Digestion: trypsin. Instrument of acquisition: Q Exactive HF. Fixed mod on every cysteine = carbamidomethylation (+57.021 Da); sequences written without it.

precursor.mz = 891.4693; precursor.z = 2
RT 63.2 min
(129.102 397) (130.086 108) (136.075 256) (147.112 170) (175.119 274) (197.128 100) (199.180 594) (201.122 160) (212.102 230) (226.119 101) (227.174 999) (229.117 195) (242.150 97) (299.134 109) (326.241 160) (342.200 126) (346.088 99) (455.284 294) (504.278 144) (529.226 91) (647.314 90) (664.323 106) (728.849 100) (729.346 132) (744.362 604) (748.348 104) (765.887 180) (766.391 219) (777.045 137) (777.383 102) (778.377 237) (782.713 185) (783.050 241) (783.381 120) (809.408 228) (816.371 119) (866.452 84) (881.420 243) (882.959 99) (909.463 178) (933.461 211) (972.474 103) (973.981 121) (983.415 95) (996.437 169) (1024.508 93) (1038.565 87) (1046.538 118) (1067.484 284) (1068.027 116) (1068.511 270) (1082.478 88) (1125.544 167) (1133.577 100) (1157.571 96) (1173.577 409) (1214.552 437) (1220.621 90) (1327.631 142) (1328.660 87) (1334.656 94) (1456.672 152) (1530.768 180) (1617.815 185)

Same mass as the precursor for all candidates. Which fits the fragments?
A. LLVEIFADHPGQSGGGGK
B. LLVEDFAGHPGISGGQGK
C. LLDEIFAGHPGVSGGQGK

It's A: LLVEIFADHPGQSGGGGK. How many b and y ions match? 16 for A, 9 for B and 4 for C.

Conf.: highly likely, 90%
Labelled peaks: 129.102 y1-H2O | 130.086 y1-NH3 | 147.112 y1 | 199.180 a2 | 201.122 int. VE-CO | 227.174 b2 | 229.117 int. VE | 326.241 b3 | 342.200 int. LVE | 455.284 b4 | 647.314 y8 | 664.323 y14²⁺ | 728.849 y15²⁺ | 729.346 y15²⁺ isotope | 744.362 y9 | 778.377 y16²⁺ | 809.408 b17-H2O²⁺ | 881.420 y10 | 882.959 prec-NH3²⁺ | 996.437 y11 | 1038.565 b9 | 1067.484 y12 | 1214.552 y13 | 1327.631 y14 | 1456.672 y15 | 1617.815 b17-H2O